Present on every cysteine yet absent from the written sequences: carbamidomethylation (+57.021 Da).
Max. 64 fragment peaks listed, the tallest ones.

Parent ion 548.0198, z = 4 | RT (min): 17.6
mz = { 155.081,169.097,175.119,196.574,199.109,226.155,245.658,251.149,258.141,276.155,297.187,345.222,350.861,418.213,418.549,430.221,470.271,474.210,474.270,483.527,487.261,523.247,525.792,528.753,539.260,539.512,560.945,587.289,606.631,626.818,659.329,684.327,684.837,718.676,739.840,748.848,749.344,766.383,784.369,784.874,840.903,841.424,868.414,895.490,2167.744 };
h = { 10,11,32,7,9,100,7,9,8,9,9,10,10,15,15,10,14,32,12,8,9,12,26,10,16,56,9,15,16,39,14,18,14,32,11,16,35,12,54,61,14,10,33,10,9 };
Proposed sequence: [Carbamyl]-EAKHIAEDSDRKYEEVAR
Conf.: firm, 99%
PTMs: carbamylation on the N-terminus
Monoisotopic mass: 2188.0509 Da
Matched intensity: 49%
From protein: Tropomyosin beta chain (TPM2, P07951)
Location: 150-167
Taxon: Homo sapiens
Measured neutral mass: 2188.050 Da
Explained peaks: y(1) at 175.12, y(3) at 345.22, y(4) at 474.27, y(6) at 766.38, y(8)^2 at 525.79, y(8)^3 at 350.86, y(10)^2 at 626.82, y(10)^3 at 418.21, y(11)^2 at 684.33, y(12)^2 at 748.85, y(13)^2 at 784.37, y(13)^3 at 523.25, y(14)^2 at 840.90, y(14)^3 at 560.95, y(15)^3 at 606.63, y(6)-NH3 at 749.34, y(12)-H2O^2 at 739.84, b(13)-H2O^2 at 784.87, internal HI at 251.15, internal SDRK at 487.26, y(10)^3+i at 418.55

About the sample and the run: This one is from Homo sapiens. The sample: material: saphenous vein tissue; clinical group: varicose vein; extract: 0.5 M NaCl extract. The digesting enzyme was trypsin. MS/MS fragmentation: HCD.